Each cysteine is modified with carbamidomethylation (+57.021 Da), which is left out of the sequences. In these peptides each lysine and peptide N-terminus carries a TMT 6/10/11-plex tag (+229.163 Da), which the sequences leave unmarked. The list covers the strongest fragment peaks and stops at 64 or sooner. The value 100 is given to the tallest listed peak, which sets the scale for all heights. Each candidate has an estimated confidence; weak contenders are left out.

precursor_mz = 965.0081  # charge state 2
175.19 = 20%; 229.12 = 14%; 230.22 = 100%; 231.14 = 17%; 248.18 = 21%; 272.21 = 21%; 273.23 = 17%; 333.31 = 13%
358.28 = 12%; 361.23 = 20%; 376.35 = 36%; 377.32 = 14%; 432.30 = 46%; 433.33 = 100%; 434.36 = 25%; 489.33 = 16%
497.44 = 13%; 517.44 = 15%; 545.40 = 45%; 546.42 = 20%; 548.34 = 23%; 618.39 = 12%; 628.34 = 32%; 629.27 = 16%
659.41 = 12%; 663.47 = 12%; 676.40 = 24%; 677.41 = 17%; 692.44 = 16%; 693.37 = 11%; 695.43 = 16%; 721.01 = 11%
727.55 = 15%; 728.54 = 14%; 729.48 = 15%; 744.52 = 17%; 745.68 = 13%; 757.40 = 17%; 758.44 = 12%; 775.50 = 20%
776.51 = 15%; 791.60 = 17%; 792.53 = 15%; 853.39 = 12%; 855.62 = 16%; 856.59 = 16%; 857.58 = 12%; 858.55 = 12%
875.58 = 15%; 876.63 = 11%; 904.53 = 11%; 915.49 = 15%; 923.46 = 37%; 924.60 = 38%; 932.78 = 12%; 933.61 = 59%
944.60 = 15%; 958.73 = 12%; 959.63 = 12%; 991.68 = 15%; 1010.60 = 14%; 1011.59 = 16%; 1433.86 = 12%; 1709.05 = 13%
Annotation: 333.31 = a1, 358.28 = y1-H2O, 361.23 = b1, 376.35 = y1, 432.30 = b2, 433.33 = y2, 434.36 = y2+i, 517.44 = a3, 545.40 = b3, 546.42 = b3+i, 548.34 = y3, 692.44 = b4, 695.43 = y4, 791.60 = b5, 923.46 = y6, 1010.60 = y7
Ranked matches:
- MAIM[Oxidation]VQSPMFDGK (prob. 0.95)
PTMs: oxidation on M4
Calculated monoisotopic mass: 1927.9975 Da
Mass error: +2.1 ppm
Matched intensity: 34%
Bond coverage: 11 of 12
Source protein: Poly [ADP-ribose] polymerase 1 (PARP1, P09874)
Location: 35-47
Neutral mass: 1928.002 Da
Residues the ladder does not order: P8-M9

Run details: organism=Homo sapiens. The digest was prepared with trypsin. How were the spectra acquired? On Orbitrap Fusion, using HCD. Expect fragment mass errors of up to 0.5 m/z.